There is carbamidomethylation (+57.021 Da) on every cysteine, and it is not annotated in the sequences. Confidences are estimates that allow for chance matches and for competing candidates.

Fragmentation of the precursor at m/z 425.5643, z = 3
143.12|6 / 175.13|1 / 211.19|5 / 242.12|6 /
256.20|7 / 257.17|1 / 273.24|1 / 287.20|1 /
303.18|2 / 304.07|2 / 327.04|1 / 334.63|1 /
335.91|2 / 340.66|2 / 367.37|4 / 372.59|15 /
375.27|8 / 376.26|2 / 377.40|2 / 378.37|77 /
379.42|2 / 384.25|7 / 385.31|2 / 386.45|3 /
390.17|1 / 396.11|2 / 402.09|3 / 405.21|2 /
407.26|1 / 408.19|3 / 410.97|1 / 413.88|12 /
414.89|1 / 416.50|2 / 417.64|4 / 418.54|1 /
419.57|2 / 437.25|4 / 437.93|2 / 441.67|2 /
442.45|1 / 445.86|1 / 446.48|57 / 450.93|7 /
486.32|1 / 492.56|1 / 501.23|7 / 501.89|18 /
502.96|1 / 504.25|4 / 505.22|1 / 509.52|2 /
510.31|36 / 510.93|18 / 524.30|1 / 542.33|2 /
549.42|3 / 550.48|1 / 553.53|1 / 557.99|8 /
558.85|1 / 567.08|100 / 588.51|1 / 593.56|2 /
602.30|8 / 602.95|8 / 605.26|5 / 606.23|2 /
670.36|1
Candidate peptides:
1. AALQGTKTEAER, probability 99%
Modifications: none; Elemental formula: C52H91N17O20; Calculated monoisotopic mass: 1273.6626 Da; Precursor mass error: +6.6 ppm; Explained intensity: 71%; Peptide ends: one end was not made by the enzyme; Order taken from the database: G5-K7, A10-R12
Identified fragments: b2 143.12; b3 256.20; b7++ 335.91; y10-H2O+++ or y10-NH3+++ 372.59; y3 375.27; y3 isotope 376.26; y10+++ 378.37; b4 384.25; b4 isotope 385.31; b8++ 386.45; y8++ 446.48; b9++ 450.93; y4 504.25; y4 isotope 505.22; y9++ 510.31; y10-H2O++ 557.99; y10++ 567.08; y11++ 602.30; y5 605.26; y5 isotope 606.23

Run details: The sample: run type: standard; material: synthetic tryptic peptide pool. Spectra from Orbitrap Fusion ETD, fragmentation method CID. Fragment m/z values are accurate only to about 0.5. Material: synthetic peptides.